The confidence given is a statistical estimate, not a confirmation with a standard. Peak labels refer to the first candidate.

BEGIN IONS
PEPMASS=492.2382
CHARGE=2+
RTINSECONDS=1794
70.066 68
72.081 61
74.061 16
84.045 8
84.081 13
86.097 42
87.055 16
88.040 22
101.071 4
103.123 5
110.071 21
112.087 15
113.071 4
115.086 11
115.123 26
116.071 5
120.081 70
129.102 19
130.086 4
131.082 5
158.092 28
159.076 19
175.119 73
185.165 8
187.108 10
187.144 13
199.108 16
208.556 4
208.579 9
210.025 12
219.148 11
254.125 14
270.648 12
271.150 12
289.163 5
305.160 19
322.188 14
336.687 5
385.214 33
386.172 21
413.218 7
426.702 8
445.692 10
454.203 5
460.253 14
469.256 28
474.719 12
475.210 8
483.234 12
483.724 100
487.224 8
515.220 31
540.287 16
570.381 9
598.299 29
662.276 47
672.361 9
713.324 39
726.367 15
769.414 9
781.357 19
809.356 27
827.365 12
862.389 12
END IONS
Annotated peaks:
- 483.72: prec-NH3(2+)
- 175.12: y1
- 120.08: Imm-F
- 713.32: y5
- 515.22: b4
- 598.30: y4
- 158.09: y1-NH3
- 469.26: y3
- 809.36: b6
- 88.04: Imm-D
- 386.17: b3
- 305.16: y2-NH3
- 781.36: a6
- 87.06: a1
- 112.09: Imm-R-NH3
- 254.13: b2-NH3
- 322.19: y2
- 271.15: b2
- 483.23: prec-H2O(2+)
- 84.05: Imm-E-H2O
- 426.70: y6-NH3(2+)
- 487.22: a4
Peptide: NRDEFFR
Probability correct: 99%
Next best: none close
Molecular formula: C43H62N14O13 | Intensity explained: 49% | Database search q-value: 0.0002 | Protein match: Ppx/GppA family phosphatase (RAM_42090, A0A9R0P638) | Organism: Amycolatopsis mediterranei | Precursor neutral mass: 982.462 Da | Residues the ladder does not order: N1-R2

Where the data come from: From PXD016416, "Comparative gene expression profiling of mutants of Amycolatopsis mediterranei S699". The material is from Amycolatopsis mediterranei S699. Recorded for this sample: material: cells. Proteins were digested with trypsin. The mass spectrometer used for acquisition was Q Exactive.